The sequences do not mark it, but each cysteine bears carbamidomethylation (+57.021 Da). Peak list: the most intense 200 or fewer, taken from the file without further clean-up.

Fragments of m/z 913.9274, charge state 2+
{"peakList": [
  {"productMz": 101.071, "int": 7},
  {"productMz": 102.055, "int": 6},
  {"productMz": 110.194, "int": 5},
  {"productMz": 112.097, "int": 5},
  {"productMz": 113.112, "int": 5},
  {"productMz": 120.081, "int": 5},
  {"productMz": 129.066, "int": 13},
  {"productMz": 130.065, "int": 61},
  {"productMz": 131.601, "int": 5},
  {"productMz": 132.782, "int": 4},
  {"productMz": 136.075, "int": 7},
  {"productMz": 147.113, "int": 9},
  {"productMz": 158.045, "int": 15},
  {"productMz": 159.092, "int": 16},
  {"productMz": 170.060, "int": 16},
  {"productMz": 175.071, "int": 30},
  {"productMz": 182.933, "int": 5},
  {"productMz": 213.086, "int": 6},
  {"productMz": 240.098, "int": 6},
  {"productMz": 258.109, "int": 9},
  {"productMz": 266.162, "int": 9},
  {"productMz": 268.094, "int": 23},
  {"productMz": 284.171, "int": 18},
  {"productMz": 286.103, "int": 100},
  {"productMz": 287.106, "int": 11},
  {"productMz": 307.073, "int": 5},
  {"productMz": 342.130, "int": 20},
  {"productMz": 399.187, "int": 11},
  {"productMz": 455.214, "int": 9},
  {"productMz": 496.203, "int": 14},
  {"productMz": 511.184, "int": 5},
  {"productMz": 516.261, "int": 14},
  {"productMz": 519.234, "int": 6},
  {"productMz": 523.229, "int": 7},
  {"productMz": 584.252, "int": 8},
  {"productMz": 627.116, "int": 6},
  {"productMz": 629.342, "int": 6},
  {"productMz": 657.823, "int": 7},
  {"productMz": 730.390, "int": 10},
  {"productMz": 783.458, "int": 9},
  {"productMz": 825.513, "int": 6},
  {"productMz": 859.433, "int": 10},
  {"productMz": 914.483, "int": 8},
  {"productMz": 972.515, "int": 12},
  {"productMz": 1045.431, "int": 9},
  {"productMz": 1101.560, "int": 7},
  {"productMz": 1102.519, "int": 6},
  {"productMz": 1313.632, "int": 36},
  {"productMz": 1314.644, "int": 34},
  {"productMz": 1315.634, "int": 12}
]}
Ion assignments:
147.113	y1
284.171	y2
516.261	y4
629.342	y5
730.390	y6
859.433	y7
972.515	y8
1101.560	y9
1313.632	y11
158.045	b1
286.103	b2
399.187	b3
266.162	y2-18
268.094	b2-18
496.203	b4-18
258.109	a2
213.086	internal DP
342.130	internal PDE
455.214	internal PDEL
584.252	internal PDELE
101.071	Imm-Q
102.055	Imm-E
287.106	b2 M+1
1314.644	y11 M+1
Peptide: (fo)-EQLDPDELETITMHK
Estimated confidence: highly likely
Taxon: Homo sapiens; Precursor neutral mass: 1825.840 Da

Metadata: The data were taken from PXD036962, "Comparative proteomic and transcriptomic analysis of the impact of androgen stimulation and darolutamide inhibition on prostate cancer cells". Sample organism: Homo sapiens. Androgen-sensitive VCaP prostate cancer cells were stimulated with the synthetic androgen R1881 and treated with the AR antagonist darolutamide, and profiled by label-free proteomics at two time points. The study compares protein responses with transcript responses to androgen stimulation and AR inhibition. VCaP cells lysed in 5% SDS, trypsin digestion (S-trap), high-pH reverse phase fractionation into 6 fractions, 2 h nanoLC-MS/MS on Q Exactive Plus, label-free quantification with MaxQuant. Conditions of this sample: strain: VCaP; material: prostate cancer cell line. The peptides come from proteins digested with trypsin. MS instrument: Q Exactive Plus | fragmentation: HCD.